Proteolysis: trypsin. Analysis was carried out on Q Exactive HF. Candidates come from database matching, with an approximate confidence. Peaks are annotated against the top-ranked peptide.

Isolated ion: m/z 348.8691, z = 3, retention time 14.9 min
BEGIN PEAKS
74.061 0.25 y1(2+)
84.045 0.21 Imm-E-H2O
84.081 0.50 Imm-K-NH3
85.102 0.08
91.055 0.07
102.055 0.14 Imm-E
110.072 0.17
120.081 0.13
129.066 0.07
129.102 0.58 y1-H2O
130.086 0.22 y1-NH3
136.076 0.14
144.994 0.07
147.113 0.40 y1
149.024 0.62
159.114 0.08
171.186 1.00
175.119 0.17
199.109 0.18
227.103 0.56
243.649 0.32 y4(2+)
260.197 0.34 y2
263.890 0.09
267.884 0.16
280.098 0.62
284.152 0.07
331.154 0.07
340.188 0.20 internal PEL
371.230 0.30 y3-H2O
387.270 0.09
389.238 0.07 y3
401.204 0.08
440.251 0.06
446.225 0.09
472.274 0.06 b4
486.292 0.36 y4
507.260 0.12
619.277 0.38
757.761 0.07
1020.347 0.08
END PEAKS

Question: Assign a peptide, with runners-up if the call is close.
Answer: TKELSPELK
Probability: 99%

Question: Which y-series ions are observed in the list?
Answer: y1, y2, y3 and y4.

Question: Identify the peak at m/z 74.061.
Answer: That peak, m/z 74.061, is y1(2+): the last residue (K), charge 2+.

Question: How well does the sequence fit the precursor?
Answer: -0.8 ppm, based on a calculated m/z of 348.8694.